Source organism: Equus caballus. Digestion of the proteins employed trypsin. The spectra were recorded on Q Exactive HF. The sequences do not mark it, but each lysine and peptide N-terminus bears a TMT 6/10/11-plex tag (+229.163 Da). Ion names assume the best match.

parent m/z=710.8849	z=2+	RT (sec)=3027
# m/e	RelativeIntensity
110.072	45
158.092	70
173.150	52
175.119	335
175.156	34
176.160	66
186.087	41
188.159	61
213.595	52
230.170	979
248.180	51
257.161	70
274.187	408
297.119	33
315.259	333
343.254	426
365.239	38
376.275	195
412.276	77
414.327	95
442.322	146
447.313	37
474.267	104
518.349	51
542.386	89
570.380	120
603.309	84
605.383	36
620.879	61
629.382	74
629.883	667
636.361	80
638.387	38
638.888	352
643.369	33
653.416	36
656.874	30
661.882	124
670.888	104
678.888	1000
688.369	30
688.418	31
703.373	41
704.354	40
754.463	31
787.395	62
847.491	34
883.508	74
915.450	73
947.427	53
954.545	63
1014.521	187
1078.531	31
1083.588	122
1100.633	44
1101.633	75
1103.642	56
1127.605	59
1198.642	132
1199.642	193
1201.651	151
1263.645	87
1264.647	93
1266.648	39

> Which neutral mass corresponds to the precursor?
Using (m/z − 1.00728) × 2, the mass is 1419.755 Da.

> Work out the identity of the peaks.
y1: 175.12
y2: 274.19
y4: 474.27
y5: 603.31
y6: 704.35
b1: 343.25
b2: 442.32
b3: 570.38
y1-NH3: 158.09
y2-NH3: 257.16
y7-CH4SO: 787.40
y8-CH4SO: 915.45
y9-CH4SO: 1014.52
b4-CH4SO: 653.42
b5-CH4SO: 754.46
b6-CH4SO: 883.51
b7-CH4SO: 954.55
b8-CH4SO: 1083.59
a1: 315.26
a2: 414.33
a3: 542.39
parent-CH4SO++: 678.89
whole tag: 230.17

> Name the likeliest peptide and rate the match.
IVQM[+15.9949]TEAEVR
Posterior probability: 99%
Other candidates: none in contention

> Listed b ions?
b1, b2 and b3.

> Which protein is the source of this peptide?
Serine/threonine-protein phosphatase (K9KB36), residues 6 to 15.

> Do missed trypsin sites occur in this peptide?
Missed cleavages: none.